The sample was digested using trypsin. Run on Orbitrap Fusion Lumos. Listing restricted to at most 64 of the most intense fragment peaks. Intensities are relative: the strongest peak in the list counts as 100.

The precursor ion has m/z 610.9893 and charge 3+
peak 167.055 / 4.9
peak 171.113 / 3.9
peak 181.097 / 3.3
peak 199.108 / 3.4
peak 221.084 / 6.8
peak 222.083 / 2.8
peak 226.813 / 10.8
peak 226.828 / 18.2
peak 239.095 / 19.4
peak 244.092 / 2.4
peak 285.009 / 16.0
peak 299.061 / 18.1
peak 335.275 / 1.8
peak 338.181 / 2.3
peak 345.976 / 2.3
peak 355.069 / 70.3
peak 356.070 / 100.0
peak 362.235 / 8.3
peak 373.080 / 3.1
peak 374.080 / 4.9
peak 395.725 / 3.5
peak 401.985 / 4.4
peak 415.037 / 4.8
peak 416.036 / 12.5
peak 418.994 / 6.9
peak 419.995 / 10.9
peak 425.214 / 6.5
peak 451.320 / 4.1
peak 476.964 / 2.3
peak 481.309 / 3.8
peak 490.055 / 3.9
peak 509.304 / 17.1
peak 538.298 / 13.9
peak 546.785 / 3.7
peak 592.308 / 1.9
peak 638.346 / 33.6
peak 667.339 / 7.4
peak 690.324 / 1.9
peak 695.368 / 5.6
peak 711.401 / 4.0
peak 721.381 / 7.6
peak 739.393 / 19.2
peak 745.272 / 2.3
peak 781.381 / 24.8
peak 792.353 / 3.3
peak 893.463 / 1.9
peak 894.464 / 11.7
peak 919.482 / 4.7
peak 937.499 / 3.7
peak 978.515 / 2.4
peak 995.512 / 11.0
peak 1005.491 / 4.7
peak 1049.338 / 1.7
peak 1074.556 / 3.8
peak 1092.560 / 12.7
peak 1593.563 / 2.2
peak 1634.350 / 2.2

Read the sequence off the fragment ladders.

The 3+ precursor at m/z 610.9893 corresponds to a neutral mass of 1829.946 Da.

y ions in order from the C-terminus, measured from water plus a proton (19.018):
y2 338.181: +319.163 = a gap (could be R + Y, in either order)
y3 425.214: +87.033 = S
y4 538.298: +113.084 = L/I
y5 667.339: +129.041 = E
y6 781.381: +114.042 = N
y7 894.464: +113.083 = L/I
y8 995.512: +101.048 = T
y9 1092.560: +97.048 = P
Difference between MH+ and the last y ion: 738.39 = a stretch of undetermined residues

b-ion ladder, read starting at the N-terminus, from a single proton (1.007):
b1 362.235: +361.228 = G with the terminal +304.21
b2 509.304: +147.069 = F
b3 638.346: +129.042 = E
b4 739.393: +101.047 = T
b6 937.499: +198.106 = a gap (could be P + T, in either order)

The steps fix (tmtpro)-GFETPTLNELS[gap 319.163], where a mass stands for residues that they leave open. Any L could be I.

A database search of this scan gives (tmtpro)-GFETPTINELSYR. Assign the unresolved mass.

319.163 Da is YR, whose residues add up to 319.164.
The peptide's calculated mass is 1829.948 Da.

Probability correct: 0.99
Assignments:
b3: 638.35
y6: 781.38
b4: 739.39
b2: 509.30
y4: 538.30
y9: 1092.56
y7: 894.46
y8: 995.51
b1: 362.24
b4-H2O: 721.38
y5: 667.34
y3: 425.21
b6-H2O: 919.48
a4: 711.40
y9-H2O: 1074.56
a2: 481.31
b6: 937.50
y9^2: 546.79
y2: 338.18